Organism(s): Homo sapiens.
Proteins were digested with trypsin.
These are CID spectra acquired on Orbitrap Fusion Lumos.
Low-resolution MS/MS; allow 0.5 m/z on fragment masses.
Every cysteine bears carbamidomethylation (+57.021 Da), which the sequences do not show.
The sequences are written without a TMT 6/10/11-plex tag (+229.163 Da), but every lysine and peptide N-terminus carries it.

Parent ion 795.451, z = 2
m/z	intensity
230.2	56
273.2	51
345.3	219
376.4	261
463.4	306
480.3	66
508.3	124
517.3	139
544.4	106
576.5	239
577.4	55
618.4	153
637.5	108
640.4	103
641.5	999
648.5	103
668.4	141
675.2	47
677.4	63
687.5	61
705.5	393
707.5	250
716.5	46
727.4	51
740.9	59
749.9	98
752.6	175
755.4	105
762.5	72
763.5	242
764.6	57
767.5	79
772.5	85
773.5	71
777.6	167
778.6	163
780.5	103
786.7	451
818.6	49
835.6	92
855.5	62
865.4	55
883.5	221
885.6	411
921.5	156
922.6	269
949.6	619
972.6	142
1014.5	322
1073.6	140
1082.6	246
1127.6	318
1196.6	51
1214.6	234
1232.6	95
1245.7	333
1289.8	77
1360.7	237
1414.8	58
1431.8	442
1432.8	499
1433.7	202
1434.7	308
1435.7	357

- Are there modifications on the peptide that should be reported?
  No reportable modification.

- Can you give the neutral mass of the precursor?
  M = (m/z − 1.00728) × 2 = 1588.887 Da.

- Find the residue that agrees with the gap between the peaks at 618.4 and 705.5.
  Spacing 87.1 -> serine (S), residue mass 87.0.

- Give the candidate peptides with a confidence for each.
  ASETSPFPPAK (confidence 99%)

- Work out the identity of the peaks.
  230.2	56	?
273.2	51	a1
345.3	219	?
376.4	261	y1
463.4	306	?
480.3	66	?
508.3	124	?
517.3	139	b3
544.4	106	y3
576.5	239	?
577.4	55	?
618.4	153	b4
637.5	108	?
640.4	103	?
641.5	999	y4
648.5	103	?
668.4	141	?
675.2	47	?
677.4	63	a5
687.5	61	b5-H2O
705.5	393	b5
707.5	250	?
716.5	46	?
727.4	51	?
740.9	59	?
749.9	98	?
752.6	175	?
755.4	105	?
762.5	72	?
763.5	242	?
764.6	57	?
767.5	79	?
772.5	85	?
773.5	71	?
777.6	167	?
778.6	163	?
780.5	103	?
786.7	451	p-H2O++
818.6	49	?
835.6	92	?
855.5	62	?
865.4	55	?
883.5	221	?
885.6	411	y6
921.5	156	a7
922.6	269	?
949.6	619	b7
972.6	142	y7
1014.5	322	?
1073.6	140	y8
1082.6	246	?
1127.6	318	?
1196.6	51	b10-H2O
1214.6	234	b10
1232.6	95	?
1245.7	333	?
1289.8	77	y10
1360.7	237	?
1414.8	58	?
1431.8	442	?
1432.8	499	?
1433.7	202	?
1434.7	308	?
1435.7	357	?